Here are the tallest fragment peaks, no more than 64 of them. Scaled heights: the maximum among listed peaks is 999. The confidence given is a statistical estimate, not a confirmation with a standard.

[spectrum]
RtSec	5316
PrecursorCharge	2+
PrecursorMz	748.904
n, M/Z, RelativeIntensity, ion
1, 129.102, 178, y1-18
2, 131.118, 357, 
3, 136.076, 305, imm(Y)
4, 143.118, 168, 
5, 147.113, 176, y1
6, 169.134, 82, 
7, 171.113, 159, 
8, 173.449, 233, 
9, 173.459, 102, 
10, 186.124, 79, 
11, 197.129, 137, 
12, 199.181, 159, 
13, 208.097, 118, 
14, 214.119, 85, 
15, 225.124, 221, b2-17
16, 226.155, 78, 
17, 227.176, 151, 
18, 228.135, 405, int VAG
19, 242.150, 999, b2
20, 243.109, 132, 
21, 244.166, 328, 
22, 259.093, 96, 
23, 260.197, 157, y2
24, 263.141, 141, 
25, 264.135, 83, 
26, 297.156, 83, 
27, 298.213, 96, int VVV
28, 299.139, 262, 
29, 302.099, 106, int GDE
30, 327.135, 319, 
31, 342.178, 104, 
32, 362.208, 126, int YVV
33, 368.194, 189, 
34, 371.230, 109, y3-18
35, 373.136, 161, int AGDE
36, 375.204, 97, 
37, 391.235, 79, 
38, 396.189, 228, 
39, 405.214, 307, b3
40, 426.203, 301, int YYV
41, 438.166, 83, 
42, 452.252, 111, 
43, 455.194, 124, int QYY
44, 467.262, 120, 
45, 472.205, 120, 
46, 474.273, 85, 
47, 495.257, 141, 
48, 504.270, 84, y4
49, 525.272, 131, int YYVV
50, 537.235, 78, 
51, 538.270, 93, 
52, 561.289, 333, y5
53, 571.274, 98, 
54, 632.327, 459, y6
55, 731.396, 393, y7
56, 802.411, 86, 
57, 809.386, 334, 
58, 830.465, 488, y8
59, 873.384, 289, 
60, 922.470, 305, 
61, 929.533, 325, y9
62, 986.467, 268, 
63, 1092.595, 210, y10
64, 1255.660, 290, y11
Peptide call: IQYYVVVAGDEIK
Estimated confidence: 0.99
Modifications: none
Matched intensity: 51%
Protein match: MORN repeat protein (HMPREF0397_1313, D5RDM8)
Species: Fusobacterium nucleatum
Observed mass: 1495.793 Da

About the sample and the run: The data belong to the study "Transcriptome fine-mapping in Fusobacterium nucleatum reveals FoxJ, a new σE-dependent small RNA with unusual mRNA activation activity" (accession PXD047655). This sample is of Fusobacterium nucleatum subsp. nucleatum ATCC 23726 origin. The sample: strain: ATCC 23726; material: cells; genome: NZ_CP028109.1. The digest was prepared with trypsin. MS/MS on Orbitrap Fusion, fragmentation by HCD.